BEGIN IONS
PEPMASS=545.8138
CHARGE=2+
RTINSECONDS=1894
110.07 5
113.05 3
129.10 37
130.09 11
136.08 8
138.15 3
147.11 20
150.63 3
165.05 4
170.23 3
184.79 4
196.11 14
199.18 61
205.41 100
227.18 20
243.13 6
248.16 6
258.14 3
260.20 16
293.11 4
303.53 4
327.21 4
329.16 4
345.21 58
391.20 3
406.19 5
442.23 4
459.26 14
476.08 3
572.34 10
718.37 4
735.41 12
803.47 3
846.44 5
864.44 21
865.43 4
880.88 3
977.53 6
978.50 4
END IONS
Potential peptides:
#1 ILEYLNPTK | 99%
Chemical formula: C51H83N11O15
Theoretical neutral mass: 1089.6070 Da
Precursor error: +5.5 ppm
Share of listed intensity explained: 62%
Bond coverage: 8 of 8
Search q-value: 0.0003
Taxon: Pyrococcus furiosus
Order not fixed by the main ion series: none
Marked peaks: y1-H2O (129.10); y1-NH3 (130.09); imm. Y (136.08); y1 (147.11); a2 (199.18); b2 (227.18); LE internal (243.13); y2 (248.16); EY internal (293.11); y3-H2O (327.21); y3 (345.21); YLN internal (391.20); y4-NH3 (442.23); y4 (459.26); y5 (572.34); y6-NH3 (718.37); y6 (735.41); y7-H2O (846.44); y7 (864.44); y8 (977.53)

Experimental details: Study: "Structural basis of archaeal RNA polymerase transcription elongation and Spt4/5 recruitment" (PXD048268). Biological source: Pyrococcus furiosus. Conditions of this sample: strain: HisOnly; material: His-tag affinity eluate from cell lysate; genotype: plasmid expressing 6xHis-tag only; treatment: pulldown bait: His-tag only (control); time: 12 hours growth; medium: half-strength SME with yeast extract, peptone, pyruvate; setting: 95 °C, anaerobic. Digestion protease: trypsin. Run on Q Exactive HF.